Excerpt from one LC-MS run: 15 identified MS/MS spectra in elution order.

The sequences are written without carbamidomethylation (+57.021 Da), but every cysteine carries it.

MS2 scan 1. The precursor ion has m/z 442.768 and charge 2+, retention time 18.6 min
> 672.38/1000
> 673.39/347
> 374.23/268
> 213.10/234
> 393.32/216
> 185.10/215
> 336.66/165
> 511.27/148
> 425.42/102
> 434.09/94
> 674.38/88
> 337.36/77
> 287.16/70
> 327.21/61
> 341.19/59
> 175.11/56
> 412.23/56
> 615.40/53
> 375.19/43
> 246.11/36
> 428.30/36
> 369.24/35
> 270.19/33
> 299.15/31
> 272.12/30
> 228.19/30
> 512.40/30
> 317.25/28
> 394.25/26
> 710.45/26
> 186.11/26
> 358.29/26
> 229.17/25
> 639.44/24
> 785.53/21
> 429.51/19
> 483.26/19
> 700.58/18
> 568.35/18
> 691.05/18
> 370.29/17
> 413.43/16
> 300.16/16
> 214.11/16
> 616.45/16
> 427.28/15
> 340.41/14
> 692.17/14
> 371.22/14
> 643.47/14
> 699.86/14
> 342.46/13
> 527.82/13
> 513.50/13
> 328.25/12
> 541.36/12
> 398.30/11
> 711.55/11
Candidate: VLGK(ac)AGAAR [confident]
Stretches of unproven order: K4-A5
Fragment matches:
672.38 → y7
673.39 → y7 13C
374.23 → y4
213.10 → b2
393.32 → y8^2+
185.10 → a2
336.66 → y7^2+
511.27 → b5
434.09 → prec-H2O^2+
175.11 → y1
615.40 → y6
375.19 → y4 13C
246.11 → y2
428.30 → y5-NH3
270.19 → b3
299.15 → y3-H2O
228.19 → y2-H2O
512.40 → b5 13C
317.25 → y3
710.45 → b8
639.44 → b7
785.53 → y8
616.45 → y6 13C
711.55 → b8 13C

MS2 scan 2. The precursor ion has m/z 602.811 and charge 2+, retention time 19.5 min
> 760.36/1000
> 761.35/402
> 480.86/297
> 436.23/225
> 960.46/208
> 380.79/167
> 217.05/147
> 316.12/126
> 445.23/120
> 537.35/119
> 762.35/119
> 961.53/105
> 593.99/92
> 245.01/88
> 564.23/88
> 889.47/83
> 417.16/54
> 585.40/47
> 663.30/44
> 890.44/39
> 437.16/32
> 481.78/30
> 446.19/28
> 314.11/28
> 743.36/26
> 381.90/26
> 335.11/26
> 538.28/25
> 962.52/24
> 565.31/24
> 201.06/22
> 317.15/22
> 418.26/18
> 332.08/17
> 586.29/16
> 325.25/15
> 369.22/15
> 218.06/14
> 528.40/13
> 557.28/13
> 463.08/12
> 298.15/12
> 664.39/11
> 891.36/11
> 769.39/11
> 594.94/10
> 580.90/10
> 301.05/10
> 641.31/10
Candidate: MLAEPVKTCR [confident]
Stretches of unproven order: C9-R10
Fragment matches:
760.36 → y6
761.35 → y6 13C
480.86 → y8^2+
436.23 → y3
960.46 → y8
380.79 → y6^2+
217.05 → a2
316.12 → b3
445.23 → b4 or y7^2+
537.35 → y9^2+
961.53 → y8 13C
593.99 → prec-H2O^2+
245.01 → b2
564.23 → y4
889.47 → y7
417.16 → a4
663.30 → y5
890.44 → y7 13C
437.16 → y3 13C
743.36 → y6-NH3
335.11 → y2
565.31 → y4 13C
664.39 → y5 13C
769.39 → b7
641.31 → b6

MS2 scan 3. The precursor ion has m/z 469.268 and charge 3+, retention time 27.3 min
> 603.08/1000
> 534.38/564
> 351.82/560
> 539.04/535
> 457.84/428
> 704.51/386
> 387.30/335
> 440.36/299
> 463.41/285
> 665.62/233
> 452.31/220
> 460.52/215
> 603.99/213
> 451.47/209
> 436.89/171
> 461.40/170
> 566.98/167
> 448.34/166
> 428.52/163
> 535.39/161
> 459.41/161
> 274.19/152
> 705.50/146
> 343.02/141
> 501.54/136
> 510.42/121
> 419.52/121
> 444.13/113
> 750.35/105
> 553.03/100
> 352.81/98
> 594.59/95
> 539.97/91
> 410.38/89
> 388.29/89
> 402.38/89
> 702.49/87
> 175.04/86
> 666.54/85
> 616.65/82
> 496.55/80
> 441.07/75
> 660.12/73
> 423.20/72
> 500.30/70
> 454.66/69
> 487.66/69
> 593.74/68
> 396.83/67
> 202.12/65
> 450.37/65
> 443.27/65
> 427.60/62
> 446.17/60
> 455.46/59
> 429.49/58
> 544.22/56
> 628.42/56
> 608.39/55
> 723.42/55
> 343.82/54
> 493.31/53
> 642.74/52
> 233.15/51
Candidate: SNKRTDK(ac)FIVR [confident]
Stretches of unproven order: R4-T5
Fragment matches:
603.08 → y9^2+
534.38 → y4
351.82 → b6^2+
539.04 → y8^2+
704.51 → y5
387.30 → y3
463.41 → prec-H2O^3+
436.89 → b7^2+
566.98 → b9^2+
535.39 → y4 13C
274.19 → y2
705.50 → y5 13C
510.42 → b8^2+
410.38 → y6^2+
388.29 → y3 13C
702.49 → b6
175.04 → y1
616.65 → b10^2+
660.12 → y10^2+
202.12 → b2

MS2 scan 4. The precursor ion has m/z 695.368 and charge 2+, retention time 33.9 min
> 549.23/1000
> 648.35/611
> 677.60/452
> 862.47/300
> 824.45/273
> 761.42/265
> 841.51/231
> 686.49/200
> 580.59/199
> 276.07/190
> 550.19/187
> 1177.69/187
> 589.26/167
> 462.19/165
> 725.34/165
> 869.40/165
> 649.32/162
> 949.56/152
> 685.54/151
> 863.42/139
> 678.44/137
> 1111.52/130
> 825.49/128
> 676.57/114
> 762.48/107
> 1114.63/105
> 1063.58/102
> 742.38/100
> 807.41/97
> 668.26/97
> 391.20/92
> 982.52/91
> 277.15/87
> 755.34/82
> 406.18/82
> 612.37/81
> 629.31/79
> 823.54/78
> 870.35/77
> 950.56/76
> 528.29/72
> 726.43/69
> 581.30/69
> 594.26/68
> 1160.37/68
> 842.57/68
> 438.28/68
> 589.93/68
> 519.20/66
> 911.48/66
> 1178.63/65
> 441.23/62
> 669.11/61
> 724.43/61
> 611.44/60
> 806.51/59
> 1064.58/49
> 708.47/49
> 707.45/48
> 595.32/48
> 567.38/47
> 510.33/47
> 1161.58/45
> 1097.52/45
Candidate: VLNNSTLVSADTR [confident]
Stretches of unproven order: V1-L2, T12-R13
Fragment matches:
549.23 → y5
648.35 → y6
862.47 → y8
824.45 → b8-NH3
761.42 → y7
841.51 → b8
686.49 → prec-H2O^2+
276.07 → y2
550.19 → y5 13C
1177.69 → y11
589.26 → y11^2+
462.19 → y4
725.34 → b7-NH3
649.32 → y6 13C
949.56 → y9
863.42 → y8 13C
825.49 → b8-NH3 13C
762.48 → y7 13C
1114.63 → b11
1063.58 → y10
742.38 → b7
391.20 → y3
982.52 → b10-NH3
612.37 → b6-NH3
629.31 → b6
823.54 → b8-H2O
950.56 → y9 13C
528.29 → b5
726.43 → b7-NH3 13C
842.57 → b8 13C
911.48 → b9-NH3
1178.63 → y11 13C
441.23 → b4
724.43 → b7-H2O
611.44 → b6-H2O
1064.58 → y10 13C
510.33 → b5-H2O
1097.52 → b11-NH3

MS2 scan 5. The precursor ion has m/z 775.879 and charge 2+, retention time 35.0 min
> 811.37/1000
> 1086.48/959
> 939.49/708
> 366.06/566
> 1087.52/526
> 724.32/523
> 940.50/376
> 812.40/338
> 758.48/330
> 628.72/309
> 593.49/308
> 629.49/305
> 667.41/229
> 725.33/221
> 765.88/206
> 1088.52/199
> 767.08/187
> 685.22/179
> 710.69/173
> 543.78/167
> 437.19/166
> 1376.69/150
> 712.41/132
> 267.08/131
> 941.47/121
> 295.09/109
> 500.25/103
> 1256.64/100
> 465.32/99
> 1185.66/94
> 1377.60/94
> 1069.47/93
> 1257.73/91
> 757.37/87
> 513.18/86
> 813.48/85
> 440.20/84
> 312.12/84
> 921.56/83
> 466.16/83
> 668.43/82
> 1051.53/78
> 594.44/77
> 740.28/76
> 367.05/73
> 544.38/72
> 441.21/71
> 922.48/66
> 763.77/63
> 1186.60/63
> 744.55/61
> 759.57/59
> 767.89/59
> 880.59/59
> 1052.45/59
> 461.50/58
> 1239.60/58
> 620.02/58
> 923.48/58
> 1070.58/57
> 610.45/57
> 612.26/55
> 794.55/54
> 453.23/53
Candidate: MYAVFQSGGK(ac)QHR [confident]
Stretches of unproven order: none
Fragment matches:
811.37 → y7
1086.48 → y9
939.49 → y8
366.06 → b3
1087.52 → y9 13C
724.32 → y6
940.50 → y8 13C
812.40 → y7 13C
628.72 → y11^2+
593.49 → y10^2+
667.41 → y5
725.33 → y6 13C
710.69 → y12^2+
543.78 → y9^2+
437.19 → a4
1376.69 → b12
712.41 → a6
267.08 → a2
295.09 → b2
1256.64 → y11
465.32 → b4
1185.66 → y10
1377.60 → b12 13C
1069.47 → y9-NH3
1257.73 → y11 13C
440.20 → y3
312.12 → y2
668.43 → y5 13C
740.28 → b6
367.05 → b3 13C
1186.60 → y10 13C
1070.58 → y9-NH3 13C
610.45 → y4
612.26 → b5
794.55 → y7-NH3

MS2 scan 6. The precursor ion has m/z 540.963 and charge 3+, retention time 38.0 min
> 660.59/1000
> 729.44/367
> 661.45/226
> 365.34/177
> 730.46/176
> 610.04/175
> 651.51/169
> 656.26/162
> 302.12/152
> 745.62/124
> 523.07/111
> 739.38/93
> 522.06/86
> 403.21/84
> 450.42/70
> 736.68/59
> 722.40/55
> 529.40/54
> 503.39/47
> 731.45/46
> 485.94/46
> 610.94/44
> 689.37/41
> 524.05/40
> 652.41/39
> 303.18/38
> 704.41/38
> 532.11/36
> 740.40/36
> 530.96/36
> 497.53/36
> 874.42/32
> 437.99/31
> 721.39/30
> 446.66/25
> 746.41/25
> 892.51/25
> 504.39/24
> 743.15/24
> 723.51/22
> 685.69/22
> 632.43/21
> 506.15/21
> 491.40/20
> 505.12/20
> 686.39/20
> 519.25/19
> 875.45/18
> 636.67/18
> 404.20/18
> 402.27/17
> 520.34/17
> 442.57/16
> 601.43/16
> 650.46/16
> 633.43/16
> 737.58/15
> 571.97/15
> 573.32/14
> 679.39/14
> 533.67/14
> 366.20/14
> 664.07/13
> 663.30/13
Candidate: MK(ac)TFTAK(ac)PETVKR [confident]
Stretches of unproven order: F4-T5, T10-R13
Fragment matches:
660.59 → y11^2+
729.44 → y6
365.34 → y6^2+
730.46 → y6 13C
610.04 → y10^2+
302.12 → b2
745.62 → y12^2+
403.21 → b3
450.42 → y7^2+
722.40 → b6
503.39 → y4
485.94 → y8^2+
704.41 → b6-H2O
892.51 → b7
723.51 → b6 13C
632.43 → y5
404.20 → b3 13C

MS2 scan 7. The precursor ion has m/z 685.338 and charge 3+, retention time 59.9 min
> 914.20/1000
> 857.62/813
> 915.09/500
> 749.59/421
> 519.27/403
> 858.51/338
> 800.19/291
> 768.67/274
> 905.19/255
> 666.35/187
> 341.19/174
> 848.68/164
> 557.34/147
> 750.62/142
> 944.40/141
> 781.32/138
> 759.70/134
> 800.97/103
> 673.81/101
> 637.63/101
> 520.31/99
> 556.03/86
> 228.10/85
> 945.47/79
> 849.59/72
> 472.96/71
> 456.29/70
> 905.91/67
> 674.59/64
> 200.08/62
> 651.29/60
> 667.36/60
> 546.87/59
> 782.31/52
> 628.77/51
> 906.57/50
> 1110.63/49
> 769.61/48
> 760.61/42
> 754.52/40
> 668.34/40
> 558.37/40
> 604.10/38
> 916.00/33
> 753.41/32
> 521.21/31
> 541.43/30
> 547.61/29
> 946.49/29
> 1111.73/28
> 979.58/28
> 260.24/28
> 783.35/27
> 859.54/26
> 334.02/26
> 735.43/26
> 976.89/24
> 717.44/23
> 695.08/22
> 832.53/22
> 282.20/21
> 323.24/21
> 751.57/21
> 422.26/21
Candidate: NLLDTPVKTQYDFPSCR [confident]
Stretches of unproven order: N1-L2, P6-V7, K8-Q10, S15-R17
Fragment matches:
914.20 → y15^2+
857.62 → y14^2+
749.59 → y12^2+
519.27 → y4
800.19 → y13^2+
768.67 → b13^2+
905.19 → y15-H2O^2+
666.35 → y5
341.19 → b3
557.34 → b5
944.40 → y7
781.32 → y6
759.70 → b13-H2O^2+ or b13-NH3^2+
637.63 → b11^2+
520.31 → y4 13C
556.03 → b10^2+
228.10 → b2
945.47 → y7 13C
456.29 → b4
200.08 → a2
651.29 → y10^2+
667.36 → y5 13C
782.31 → y6 13C
1110.63 → b10
558.37 → b5 13C
753.41 → b7
1111.73 → b10 13C
260.24 → y4^2+
735.43 → b7-H2O
695.08 → b12^2+
323.24 → b3-H2O
422.26 → y3

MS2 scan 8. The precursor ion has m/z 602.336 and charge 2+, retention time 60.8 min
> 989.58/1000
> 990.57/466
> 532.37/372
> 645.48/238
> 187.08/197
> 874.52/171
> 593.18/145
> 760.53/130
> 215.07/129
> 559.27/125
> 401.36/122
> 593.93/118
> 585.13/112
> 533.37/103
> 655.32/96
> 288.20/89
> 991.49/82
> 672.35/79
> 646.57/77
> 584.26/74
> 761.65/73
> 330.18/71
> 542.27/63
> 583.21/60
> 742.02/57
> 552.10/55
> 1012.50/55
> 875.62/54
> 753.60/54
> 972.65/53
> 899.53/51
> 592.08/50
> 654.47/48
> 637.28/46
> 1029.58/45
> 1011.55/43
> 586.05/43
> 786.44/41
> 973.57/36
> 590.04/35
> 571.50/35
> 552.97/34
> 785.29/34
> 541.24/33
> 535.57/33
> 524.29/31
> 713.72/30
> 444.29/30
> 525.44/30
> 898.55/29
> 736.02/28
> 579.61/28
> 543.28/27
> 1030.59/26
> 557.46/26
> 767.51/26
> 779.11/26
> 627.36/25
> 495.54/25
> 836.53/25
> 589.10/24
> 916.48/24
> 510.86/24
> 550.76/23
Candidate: M(ox)PRFASPLLR [fairly confident]
Stretches of unproven order: M1-A5, S6-L8
Fragment matches:
593.18 → prec-H2O^2+
401.36 → y3 or b3
585.13 → y5
288.20 → y2
1012.50 → b9-NH3
899.53 → b8-NH3
1029.58 → b9
1011.55 → b9-H2O
586.05 → y5 13C
898.55 → b8-H2O
1030.59 → b9 13C
916.48 → b8

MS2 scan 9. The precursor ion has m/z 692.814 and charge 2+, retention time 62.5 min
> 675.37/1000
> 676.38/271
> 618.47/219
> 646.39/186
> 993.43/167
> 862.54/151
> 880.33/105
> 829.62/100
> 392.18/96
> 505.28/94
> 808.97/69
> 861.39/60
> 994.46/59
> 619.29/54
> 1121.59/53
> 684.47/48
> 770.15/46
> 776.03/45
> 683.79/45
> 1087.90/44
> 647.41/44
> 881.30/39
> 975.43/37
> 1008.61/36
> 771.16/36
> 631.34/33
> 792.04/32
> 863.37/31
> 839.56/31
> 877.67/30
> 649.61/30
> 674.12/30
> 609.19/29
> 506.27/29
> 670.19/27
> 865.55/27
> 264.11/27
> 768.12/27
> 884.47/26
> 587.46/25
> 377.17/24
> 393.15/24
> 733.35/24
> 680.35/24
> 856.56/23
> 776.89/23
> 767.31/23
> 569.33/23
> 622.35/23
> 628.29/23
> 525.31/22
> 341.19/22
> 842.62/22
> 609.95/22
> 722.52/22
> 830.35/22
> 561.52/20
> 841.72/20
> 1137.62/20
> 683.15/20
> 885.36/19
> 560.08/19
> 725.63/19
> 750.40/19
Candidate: CSEFGDAIIKNM [confident]
Stretches of unproven order: C1-S2, G5-A7, N11-M12
Fragment matches:
618.47 → y5 or b11^2+
993.43 → b9
880.33 → b8
392.18 → y3
505.28 → y4
861.39 → y8
994.46 → b9 13C
1121.59 → b10
683.79 → prec-H2O^2+
881.30 → b8 13C
975.43 → b9-H2O
1008.61 → y9
264.11 → y2
377.17 → b3
393.15 → y3 13C
767.31 → b7
569.33 → y10^2+

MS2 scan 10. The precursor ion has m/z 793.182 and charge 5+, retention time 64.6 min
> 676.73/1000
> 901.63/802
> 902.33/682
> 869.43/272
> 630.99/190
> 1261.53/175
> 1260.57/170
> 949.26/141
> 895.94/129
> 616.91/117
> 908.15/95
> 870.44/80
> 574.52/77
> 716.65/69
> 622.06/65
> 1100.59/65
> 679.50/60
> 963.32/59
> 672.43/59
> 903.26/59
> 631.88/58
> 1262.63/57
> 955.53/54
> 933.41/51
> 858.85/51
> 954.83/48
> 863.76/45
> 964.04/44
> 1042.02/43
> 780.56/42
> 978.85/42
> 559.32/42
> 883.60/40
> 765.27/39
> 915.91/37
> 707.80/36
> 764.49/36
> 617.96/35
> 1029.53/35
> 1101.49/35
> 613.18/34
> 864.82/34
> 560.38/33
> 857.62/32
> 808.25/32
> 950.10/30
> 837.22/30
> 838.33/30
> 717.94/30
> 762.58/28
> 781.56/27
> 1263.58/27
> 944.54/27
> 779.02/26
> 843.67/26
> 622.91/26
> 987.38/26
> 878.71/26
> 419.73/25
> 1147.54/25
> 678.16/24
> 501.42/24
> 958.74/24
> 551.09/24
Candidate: LGYTTGHIWACPPSEGDDYIFHCHPPDQKIPKPK [fairly confident]
Stretches of unproven order: L1-W9, P13-H24, P25-K34
Fragment matches:
901.63 → y23^3+
869.43 → y22^3+
630.99 → b11^2+
1260.57 → b11
949.26 → y24-NH3^3+ or y24-H2O^3+
1100.59 → b10
1029.53 → b9
1101.49 → b10 13C
1147.54 → y10

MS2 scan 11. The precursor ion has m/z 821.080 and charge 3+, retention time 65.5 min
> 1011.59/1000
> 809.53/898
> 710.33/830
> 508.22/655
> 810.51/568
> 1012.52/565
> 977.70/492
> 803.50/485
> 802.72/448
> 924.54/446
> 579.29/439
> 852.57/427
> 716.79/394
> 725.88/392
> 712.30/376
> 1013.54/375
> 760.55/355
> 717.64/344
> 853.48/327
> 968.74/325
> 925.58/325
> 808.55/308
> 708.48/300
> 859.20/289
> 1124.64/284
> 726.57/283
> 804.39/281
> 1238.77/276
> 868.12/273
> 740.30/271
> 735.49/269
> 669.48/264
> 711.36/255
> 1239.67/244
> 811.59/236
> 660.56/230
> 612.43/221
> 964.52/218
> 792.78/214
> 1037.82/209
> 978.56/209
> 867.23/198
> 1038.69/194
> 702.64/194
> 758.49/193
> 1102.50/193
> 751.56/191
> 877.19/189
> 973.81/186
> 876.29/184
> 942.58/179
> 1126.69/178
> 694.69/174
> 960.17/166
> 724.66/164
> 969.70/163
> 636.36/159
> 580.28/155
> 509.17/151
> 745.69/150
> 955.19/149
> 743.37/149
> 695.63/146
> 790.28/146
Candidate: EEEKLESHLQNLSTLMAPTYK [confident]
Stretches of unproven order: L5-E6, S7-Q10, T14-L15, P18-K21
Fragment matches:
1011.59 → y9
710.33 → y6
508.22 → y4
1012.52 → y9 13C
977.70 → b17^2+
924.54 → y8
579.29 → y5
852.57 → y15^2+
725.88 → b12^2+
925.58 → y8 13C
1124.64 → y10
1238.77 → y11
740.30 → y13^2+ or b6-H2O
669.48 → b11^2+
711.36 → y6 13C
1239.67 → y11 13C
612.43 → b10^2+
964.52 → b8-H2O or y17-H2O^2+
1037.82 → y18^2+
758.49 → b6
973.81 → y17^2+
580.28 → y5 13C
509.17 → y4 13C

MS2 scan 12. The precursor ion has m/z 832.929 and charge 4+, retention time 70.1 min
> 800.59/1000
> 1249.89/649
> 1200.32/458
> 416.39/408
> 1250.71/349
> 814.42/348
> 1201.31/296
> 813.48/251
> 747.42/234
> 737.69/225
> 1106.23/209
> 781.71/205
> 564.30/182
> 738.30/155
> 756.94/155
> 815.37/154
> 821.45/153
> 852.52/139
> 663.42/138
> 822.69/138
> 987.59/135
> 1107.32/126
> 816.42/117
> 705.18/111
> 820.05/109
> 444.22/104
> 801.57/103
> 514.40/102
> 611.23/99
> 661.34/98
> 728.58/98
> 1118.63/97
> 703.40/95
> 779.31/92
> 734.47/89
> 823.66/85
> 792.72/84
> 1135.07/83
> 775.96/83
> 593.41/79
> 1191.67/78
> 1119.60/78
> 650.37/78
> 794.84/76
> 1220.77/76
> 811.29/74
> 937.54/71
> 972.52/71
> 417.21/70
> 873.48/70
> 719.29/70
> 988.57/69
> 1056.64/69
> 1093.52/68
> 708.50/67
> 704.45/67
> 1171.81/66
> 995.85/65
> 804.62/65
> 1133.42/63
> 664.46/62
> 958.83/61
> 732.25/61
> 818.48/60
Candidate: IKHTAIDGGTFQNEITDRNVMGVPAVFVNGK [fairly confident]
Stretches of unproven order: I1-E14, T16-N19, F27-K31
Fragment matches:
800.59 → b22^3+
1249.89 → b23^2+
1200.32 → b22^2+
416.39 → y8^2+
814.42 → y8-NH3
813.48 → b15^2+ or y8-H2O
1106.23 → b20^2+
781.71 → b21^3+
564.30 → y5
756.94 → b14^2+
815.37 → y8-NH3 13C
852.52 → y16^2+
663.42 → y6
987.59 → y10
1118.63 → y11
779.31 → b7 or y21^3+
734.47 → y7
1119.60 → y11 13C
988.57 → y10 13C
1056.64 → b19^2+
1171.81 → b21^2+
804.62 → b15-H2O^2+
818.48 → b8-H2O

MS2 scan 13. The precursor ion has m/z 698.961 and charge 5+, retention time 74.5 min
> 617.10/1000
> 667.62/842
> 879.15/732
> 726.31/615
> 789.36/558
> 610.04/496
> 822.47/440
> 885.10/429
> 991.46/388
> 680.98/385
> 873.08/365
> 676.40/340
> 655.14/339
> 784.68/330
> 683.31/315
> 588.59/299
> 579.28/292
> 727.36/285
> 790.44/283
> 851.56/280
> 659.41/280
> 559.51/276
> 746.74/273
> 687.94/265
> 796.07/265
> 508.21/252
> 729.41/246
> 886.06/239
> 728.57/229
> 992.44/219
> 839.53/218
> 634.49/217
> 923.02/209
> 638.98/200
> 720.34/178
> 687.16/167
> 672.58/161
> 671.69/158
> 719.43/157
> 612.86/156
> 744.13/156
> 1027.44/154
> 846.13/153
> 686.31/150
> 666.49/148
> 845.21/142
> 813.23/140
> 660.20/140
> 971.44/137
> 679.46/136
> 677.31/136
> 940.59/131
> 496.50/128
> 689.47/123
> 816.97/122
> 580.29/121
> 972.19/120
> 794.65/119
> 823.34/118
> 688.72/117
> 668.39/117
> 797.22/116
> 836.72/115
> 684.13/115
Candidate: FKLLGDDPKEEEKLESHLQNLSTLM(ox)APTYK [confident]
Stretches of unproven order: F1-D7, P8-L14, E15-N20, P27-K30
Fragment matches:
617.10 → y16^3+
726.31 → y6
789.36 → b7
885.10 → b23^3+
784.68 → b20^3+
579.28 → y5
727.36 → y6 13C
790.44 → b7 13C
508.21 → y4
839.53 → y7
1027.44 → y9
940.59 → y8
580.29 → y5 13C

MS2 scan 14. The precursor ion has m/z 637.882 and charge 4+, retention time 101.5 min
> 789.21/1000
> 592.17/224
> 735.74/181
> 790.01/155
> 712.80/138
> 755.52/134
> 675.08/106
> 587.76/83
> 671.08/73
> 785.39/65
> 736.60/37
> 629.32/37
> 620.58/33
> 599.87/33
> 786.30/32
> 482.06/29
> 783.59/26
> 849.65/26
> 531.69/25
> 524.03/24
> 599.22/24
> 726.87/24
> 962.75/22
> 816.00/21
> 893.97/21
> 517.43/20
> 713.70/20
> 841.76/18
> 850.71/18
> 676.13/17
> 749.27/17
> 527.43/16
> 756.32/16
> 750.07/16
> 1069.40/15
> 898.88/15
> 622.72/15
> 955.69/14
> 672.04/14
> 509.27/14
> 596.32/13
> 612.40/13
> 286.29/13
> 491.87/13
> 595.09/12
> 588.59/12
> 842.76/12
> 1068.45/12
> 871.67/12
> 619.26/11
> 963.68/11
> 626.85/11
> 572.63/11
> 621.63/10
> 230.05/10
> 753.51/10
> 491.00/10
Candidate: AITQLILNLVEGSPIKLIDGGKQK [fairly confident]
Stretches of unproven order: A1-I2, I6-V10, G12-D19, G20-K24
Fragment matches:
789.21 → y22^3+
735.74 → y14^2+
712.80 → y20^3+
755.52 → y21^3+
675.08 → y19^3+
671.08 → y13^2+
849.65 → b8-H2O
962.75 → b9-H2O
517.43 → y5
850.71 → b8-H2O 13C
963.68 → b9-H2O 13C

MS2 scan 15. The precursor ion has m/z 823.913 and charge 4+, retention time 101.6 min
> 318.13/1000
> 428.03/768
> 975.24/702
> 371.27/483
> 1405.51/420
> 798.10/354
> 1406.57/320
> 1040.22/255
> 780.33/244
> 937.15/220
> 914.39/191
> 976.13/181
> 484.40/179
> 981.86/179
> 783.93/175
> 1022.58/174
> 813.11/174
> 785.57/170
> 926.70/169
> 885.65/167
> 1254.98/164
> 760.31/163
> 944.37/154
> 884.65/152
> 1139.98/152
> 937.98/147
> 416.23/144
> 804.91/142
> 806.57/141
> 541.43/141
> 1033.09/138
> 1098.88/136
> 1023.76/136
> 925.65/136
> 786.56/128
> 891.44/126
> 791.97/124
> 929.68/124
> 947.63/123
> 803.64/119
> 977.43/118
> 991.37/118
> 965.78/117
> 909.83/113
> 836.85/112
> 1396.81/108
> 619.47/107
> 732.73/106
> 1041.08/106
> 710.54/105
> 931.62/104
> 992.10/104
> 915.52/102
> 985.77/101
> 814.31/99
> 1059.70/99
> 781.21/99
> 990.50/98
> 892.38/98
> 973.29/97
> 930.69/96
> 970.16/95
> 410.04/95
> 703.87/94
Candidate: QAMAAGEKLFDWGGAENLAYATLVDEGIPVR [fairly confident]
Stretches of unproven order: Q1-W12, G13-L23, D25-E26, P29-R31
Fragment matches:
371.27 → y3
1405.51 → b27^2+
484.40 → y4
785.57 → y7
1254.98 → b24^2+
884.65 → y8
541.43 → y5
973.29 → y19^2+

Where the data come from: Proteins were proteolysed with trypsin. These are CID spectra acquired on LTQ Orbitrap Elite. Fragments were measured at unit resolution, so match them within 0.5 m/z.